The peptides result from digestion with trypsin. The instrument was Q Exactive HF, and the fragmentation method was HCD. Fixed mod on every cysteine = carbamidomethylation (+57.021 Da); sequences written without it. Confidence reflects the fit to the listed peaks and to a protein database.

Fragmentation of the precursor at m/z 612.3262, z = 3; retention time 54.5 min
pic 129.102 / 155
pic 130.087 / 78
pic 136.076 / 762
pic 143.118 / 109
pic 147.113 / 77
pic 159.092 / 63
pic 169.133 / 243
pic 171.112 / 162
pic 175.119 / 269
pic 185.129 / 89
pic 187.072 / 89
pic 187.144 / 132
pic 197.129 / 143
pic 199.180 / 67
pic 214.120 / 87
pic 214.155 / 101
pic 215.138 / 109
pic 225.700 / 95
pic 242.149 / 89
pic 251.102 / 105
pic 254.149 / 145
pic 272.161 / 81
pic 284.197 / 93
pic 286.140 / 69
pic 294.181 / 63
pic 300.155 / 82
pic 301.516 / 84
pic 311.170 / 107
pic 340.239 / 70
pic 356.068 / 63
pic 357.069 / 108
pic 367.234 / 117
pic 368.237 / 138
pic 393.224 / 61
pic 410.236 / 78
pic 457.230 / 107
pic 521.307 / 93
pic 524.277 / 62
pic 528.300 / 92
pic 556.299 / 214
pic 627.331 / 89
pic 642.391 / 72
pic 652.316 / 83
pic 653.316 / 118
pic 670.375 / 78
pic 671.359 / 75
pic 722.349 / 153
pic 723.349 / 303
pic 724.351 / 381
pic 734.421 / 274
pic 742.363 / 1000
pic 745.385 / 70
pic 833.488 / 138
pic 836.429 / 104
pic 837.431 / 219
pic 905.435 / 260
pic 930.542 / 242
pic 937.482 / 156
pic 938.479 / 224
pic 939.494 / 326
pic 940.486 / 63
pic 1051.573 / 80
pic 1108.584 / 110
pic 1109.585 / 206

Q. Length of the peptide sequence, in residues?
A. Length: 16 residues.

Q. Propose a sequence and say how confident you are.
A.
- RGGWVADYPVNVNFIK	99%

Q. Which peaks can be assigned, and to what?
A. 147.113 y1, 521.307 y4, 734.421 y6, 833.488 y7, 930.542 y8, 457.230 b4, 556.299 b5, 627.331 b6, 742.363 b7, 129.102 y1-H2O, 130.087 y1-NH3, 724.351 b7-H2O, 286.140 internal-VAD, 311.170 internal-PVN, 136.076 imm(Y), 159.092 imm(W)

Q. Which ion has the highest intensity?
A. Peak m/z 742.363 -> b7: the first 7 residues (RGGWVAD), charge 1+.

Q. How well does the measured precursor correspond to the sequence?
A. m/z (calc) = 612.3248; error = +2.3 ppm.

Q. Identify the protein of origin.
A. ABC transporter substrate-binding protein (OGH68_23870, A0ABY6IDD0), residues 436 to 451.

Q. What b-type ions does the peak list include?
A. b4, b5, b6 and b7.